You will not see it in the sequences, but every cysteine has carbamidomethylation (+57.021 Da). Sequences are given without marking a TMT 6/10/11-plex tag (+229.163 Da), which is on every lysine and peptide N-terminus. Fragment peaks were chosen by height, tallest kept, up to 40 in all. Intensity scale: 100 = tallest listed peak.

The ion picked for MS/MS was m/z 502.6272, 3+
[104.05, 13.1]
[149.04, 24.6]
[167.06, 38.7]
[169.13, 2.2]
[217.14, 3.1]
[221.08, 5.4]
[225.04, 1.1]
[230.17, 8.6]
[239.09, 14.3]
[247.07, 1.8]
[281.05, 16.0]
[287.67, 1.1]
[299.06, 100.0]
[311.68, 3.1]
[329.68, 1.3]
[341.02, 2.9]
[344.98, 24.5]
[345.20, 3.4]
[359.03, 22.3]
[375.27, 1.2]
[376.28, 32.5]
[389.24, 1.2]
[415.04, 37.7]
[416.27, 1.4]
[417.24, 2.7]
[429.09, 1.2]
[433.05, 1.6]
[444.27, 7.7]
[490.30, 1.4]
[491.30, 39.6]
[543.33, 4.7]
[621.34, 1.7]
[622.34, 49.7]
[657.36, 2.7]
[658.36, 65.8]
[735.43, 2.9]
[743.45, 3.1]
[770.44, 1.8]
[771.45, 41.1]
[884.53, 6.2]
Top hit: DVVDLIMDK (0.99)
Modifications: only the fixed ones; Molecular formula: C61[13C]8H118N12[15N]2O20S; Error: +1.4 ppm; Share of listed intensity explained: 48%; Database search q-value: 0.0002; Protein match: Pre-heme d1 synthase (ahbC, A0A6P1ZKS9); Organism: Oceanidesulfovibrio marinus; Neutral mass: 1504.860 Da; Residues whose order the peaks leave open: none
Fragment ions:
376.28: y1
491.30: y2
622.34: y3
311.68: y3 2+
735.43: y4
345.20: b1
444.27: b2
543.33: b3
658.36: b4
771.45: b5
884.53: b6
416.27: a2
743.45: a5
247.07: internal MD
104.05: M immonium
230.17: whole tag

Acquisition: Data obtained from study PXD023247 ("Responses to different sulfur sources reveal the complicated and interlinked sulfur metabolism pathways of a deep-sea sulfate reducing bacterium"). Sampled organism(s): Oceanidesulfovibrio marinus. Recorded for this sample: run type: fraction series; strain: CS1; material: cells. The protein sample was treated with trypsin for digestion. Fragmentation: HCD; instrument: Q Exactive Plus.